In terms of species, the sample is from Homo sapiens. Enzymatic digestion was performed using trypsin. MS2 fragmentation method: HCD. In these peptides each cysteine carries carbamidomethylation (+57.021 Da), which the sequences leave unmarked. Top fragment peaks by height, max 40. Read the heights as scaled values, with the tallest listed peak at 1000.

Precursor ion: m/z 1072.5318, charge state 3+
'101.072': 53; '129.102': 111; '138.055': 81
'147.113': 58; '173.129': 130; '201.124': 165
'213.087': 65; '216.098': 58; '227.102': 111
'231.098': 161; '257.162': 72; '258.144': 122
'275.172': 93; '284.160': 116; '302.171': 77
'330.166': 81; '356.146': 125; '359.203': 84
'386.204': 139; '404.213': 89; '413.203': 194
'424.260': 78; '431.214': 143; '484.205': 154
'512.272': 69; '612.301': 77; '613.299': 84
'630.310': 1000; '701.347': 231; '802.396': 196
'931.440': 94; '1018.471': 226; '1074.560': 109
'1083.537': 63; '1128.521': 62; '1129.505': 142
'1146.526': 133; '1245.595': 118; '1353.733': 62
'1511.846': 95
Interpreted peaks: y(1) +K = 147.113, y(2) +Q = 275.172, y(3) +E = 404.213, y(5) +PE = 630.310, y(6) +A = 701.347, y(7) +T = 802.396, y(8) +E = 931.440, y(9) +S = 1018.471, y(10) +Q = 1146.526, y(11) +V = 1245.595, b(2) +SL = 201.124, b(3) +T = 302.171, b(4) +E = 431.214, b(13) = 1353.733, y(1)-H2O = 129.102, y(2)-H2O = 257.162, y(2)-NH3 = 258.144, y(3)-H2O = 386.204, y(5)-H2O = 612.301, y(10)-H2O = 1128.521, y(10)-NH3 = 1129.505, b(3)-H2O = 284.160, b(4)-H2O = 413.203, b(5)-H2O = 512.272, a(2) = 173.129, internal TE-H2O = 213.087, internal SQ = 216.098, internal PE = 227.102, internal TE = 231.098, internal TEV = 330.166, internal PEE = 356.146, internal PEEQ = 484.205, immonium Q = 101.072
Putative IDs:
* SLTEVTGPPTKLESSQDSLVQSETAPEEQK | 90%
Elemental formula: C135H223N35O55; Cleavages seen: 14 of 29; Taxon: Homo sapiens; Observed mass: 3214.574 Da